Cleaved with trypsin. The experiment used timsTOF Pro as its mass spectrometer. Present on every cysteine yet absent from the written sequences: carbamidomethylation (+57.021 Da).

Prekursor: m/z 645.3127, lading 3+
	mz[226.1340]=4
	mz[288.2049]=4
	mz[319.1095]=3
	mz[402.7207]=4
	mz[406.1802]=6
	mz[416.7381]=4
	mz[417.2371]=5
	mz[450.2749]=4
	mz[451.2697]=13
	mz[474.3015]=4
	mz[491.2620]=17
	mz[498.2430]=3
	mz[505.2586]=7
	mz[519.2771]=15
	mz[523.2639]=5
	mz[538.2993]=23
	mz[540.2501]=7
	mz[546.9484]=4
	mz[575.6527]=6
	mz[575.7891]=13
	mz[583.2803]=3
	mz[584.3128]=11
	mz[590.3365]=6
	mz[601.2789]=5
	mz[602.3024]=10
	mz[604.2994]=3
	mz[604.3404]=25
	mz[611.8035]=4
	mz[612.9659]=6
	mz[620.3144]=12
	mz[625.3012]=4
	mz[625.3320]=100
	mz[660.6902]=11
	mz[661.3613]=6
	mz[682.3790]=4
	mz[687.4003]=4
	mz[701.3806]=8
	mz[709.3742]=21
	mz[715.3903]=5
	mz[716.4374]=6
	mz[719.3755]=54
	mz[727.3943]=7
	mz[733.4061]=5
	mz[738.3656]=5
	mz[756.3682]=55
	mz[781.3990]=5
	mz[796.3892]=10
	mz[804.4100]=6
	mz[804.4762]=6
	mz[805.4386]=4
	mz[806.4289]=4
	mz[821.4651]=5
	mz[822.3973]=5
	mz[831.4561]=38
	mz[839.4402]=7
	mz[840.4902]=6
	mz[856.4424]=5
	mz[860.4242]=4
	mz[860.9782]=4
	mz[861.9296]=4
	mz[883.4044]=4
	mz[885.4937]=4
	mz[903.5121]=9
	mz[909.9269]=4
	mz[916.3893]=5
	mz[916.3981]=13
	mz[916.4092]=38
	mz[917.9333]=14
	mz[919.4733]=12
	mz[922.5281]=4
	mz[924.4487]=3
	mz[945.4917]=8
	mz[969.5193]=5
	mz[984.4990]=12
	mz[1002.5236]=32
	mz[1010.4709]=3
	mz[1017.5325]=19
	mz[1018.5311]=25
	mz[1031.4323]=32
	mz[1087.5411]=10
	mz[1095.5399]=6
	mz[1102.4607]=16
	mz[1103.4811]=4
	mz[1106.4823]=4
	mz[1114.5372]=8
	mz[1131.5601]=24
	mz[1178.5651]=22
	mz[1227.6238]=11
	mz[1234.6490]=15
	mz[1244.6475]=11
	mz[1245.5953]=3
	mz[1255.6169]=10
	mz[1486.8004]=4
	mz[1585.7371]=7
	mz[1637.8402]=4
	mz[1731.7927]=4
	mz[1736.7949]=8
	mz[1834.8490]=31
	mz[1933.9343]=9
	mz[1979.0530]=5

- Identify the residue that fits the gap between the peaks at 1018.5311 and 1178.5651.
  Observed 160.0340, residue mass 160.0306, matched to cysteine (C) with carbamidomethylation.

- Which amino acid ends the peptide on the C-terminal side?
  That is arginine (R).

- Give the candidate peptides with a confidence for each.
  VPNGHLTIADCMSSYLR, 99%

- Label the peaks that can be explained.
  288.2049  y2
451.2697  y3
226.1340  y3²⁺
538.2993  y4
625.3320  y5
756.3682  y6
916.3981  y7
1031.4323  y8
1102.4607  y9
1834.8490  y16
917.9333  y16²⁺
505.2586  b5
719.3755  b7
416.7381  b8²⁺
903.5121  b9
1018.5311  b10
1178.5651  b11
738.3656  y6-H2O
701.3806  b7-H2O
885.4937  b9-H2O
1933.9343  parent
620.3144  int PNGHLT

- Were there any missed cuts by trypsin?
  No site was missed.

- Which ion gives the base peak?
  m/z 625.3320: y5, the last 5 residues (SSYLR), charge 1+.

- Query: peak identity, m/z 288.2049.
  Peak at m/z 288.2049, assigned y2: the last 2 residues (LR), charge 1+.